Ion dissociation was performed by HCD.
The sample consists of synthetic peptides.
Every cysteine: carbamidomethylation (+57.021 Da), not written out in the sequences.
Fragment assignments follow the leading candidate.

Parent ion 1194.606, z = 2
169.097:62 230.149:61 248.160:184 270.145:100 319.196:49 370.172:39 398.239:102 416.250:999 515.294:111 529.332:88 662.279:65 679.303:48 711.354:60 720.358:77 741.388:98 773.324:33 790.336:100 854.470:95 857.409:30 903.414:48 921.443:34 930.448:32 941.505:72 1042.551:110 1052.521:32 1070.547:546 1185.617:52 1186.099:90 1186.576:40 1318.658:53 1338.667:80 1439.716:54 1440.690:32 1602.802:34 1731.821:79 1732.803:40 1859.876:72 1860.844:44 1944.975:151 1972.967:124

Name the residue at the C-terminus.
K = lysine.

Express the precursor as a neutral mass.
2387.197 Da, i.e. (m/z − 1.00728) × 2.

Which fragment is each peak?
m/z 248.160: y2+ +TK
m/z 319.196: y3+ +A
m/z 416.250: y4+ +P
m/z 529.332: y5+ +I
m/z 1318.658: y12+
m/z 515.294: b5+
m/z 741.388: b7+ +PE
m/z 854.470: b8+ +L
m/z 941.505: b9+ +S
m/z 1070.547: b10+ +E
m/z 1338.667: b13+ +PGN
m/z 1439.716: b14+ +T
m/z 720.358: b14++
m/z 1731.821: b16+ +YE
m/z 1859.876: b17+ +Q
m/z 930.448: b17++
m/z 1972.967: b18+ +I
m/z 230.149: y2-H2O+
m/z 398.239: y4-H2O+
m/z 1052.521: b10-H2O+
m/z 711.354: b14-H2O++
m/z 857.409: b16-H2O++
m/z 921.443: b17-H2O++
m/z 1042.551: a10+
m/z 1944.975: a18+
m/z 1186.099: precursor-NH3++
m/z 169.097: int. PA
m/z 270.145: int. PAT
m/z 370.172: int. PGNT
m/z 662.279: int. PGNTYE

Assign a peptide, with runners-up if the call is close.
RISGTPELSEPGNTYEQIPATK (prob. 0.99)

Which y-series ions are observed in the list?
y2, y3, y4, y5 and y12.